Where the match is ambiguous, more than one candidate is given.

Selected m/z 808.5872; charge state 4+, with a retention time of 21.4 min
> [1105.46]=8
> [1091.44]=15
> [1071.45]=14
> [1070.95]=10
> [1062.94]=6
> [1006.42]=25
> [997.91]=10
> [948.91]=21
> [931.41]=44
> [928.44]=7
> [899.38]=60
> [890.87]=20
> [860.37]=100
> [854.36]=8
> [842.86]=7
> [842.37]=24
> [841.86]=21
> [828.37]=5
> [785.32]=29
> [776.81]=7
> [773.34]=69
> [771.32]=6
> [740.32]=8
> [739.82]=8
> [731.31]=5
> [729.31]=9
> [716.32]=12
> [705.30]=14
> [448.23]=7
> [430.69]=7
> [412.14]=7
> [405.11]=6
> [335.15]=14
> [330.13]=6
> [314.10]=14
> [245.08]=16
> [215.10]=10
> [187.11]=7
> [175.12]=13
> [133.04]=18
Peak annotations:
175.12 y1+ +R
335.15 y2+ +C(+57.02)
448.23 y3+ +L
716.32 y6+ +NGN(-17.03)
773.34 y7+ +G
860.37 y8+ +S
430.69 y8++
931.41 y9+ +A
1091.44 y10+ +C(+57.02)
412.14 b3+ +C(+57.02)NH
729.31 b6+ +GFI
705.30 b12++
785.32 b13++ +C(+57.02)
841.86 b14++ +I
899.38 b15++ +D
948.91 b16++ +V
1006.42 b17++ +D
1070.95 b18++ +E
776.81 b13-NH3++
890.87 b15-NH3++
997.91 b17-NH3++
133.04 a1+
187.11 internal DV-CO
215.10 internal DV
245.08 internal DE
330.13 internal DVD
405.11 internal DEC(+57.02)
842.37 b14++ M+1
1071.45 b18++ M+1
First choice: C(+57.02)NHGFILSHNNDC(+57.02)IDVDEC(+57.02)ASGNGN(-17.03)LC(+57.02)R
Confidence: 0.35
Other possibilities: C(+57.02)NHGFILSHNNDC(+57.02)IDVDEC(+57.02)ASGN(-17.03)GNLC(+57.02)R - 0.35
These differ only in where the modification sits.
Measured neutral mass: 3230.320 Da

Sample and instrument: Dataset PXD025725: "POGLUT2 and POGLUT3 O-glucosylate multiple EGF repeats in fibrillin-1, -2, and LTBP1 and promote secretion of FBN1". Derived from Homo sapiens. Experimental condition: strain: HEK293T; material: recombinant protein purified from conditioned medium; genotype: wild type; protein: FBN1 C-terminal fragment. The sample was digested using trypsin. Instrument used: Q Exactive. Fragmentation used: HCD.